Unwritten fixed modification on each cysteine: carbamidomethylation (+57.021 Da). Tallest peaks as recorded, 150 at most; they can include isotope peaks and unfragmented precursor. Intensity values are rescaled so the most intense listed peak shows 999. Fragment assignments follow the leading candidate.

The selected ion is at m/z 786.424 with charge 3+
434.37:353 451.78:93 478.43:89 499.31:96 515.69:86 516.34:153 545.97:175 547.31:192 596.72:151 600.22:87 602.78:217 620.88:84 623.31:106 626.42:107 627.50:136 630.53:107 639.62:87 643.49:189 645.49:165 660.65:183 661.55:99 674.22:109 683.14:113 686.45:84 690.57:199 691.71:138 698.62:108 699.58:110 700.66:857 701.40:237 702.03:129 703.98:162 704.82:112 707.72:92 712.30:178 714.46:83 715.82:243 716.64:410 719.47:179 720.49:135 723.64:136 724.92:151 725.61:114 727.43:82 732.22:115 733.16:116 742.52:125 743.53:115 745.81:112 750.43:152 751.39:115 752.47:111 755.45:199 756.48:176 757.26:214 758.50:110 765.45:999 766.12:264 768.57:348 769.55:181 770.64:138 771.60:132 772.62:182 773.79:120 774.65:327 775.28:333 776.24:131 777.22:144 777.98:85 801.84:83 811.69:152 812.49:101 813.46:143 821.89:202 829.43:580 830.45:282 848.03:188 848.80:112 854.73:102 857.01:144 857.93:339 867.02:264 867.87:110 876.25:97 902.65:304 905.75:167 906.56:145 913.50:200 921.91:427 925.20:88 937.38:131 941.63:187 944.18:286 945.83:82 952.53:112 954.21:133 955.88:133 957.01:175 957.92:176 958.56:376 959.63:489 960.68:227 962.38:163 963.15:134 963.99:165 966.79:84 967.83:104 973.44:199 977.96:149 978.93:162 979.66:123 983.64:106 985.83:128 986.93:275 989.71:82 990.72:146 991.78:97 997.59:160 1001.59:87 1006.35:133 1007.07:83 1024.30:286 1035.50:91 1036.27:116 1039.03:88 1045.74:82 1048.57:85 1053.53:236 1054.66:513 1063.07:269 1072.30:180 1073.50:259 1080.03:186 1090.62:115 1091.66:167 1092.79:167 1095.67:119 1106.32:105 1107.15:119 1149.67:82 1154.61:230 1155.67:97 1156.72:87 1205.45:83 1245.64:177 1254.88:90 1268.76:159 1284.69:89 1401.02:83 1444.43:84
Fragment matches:
y4	434.37
y5 +L	547.31
y6 +I	660.65
y7 +N	774.65
y8 +Q	902.65
y9 +S	989.71
y10 +T	1090.62
y13²⁺ +PVL	700.66
y17²⁺	921.91
b5	516.34
b6 +E	645.49
b7 +A	716.64
b8 +L	829.43
b9 +E	958.56
b11 +PV	1154.61
b19²⁺	1006.35
b21²⁺ +IS	1106.32
y6 13C	661.55
b8 13C	830.45
b11 13C	1155.67
Proposed sequence: SEDALEALEPVLTSQNILSISK, very likely
Elemental formula: C102H173N25O38
Calculated mass: 2356.2373 Da
Explained intensity: 21%
Protein: Neuroblastoma amplified sequence (Nbas, E9Q411)
Protein's organism: Mus musculus
Order taken from the database: S1-L5, P10-V11, I20-S21

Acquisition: Sample organism: Mus musculus. Sample details: run type: fraction series; material: brain; extract: whole proteome, in-gel tryptic digest; fraction: 2. The proteins had been digested by trypsin. Acquired on LTQ Orbitrap with CID. Fragments were measured at unit resolution, so match them within 0.5 m/z.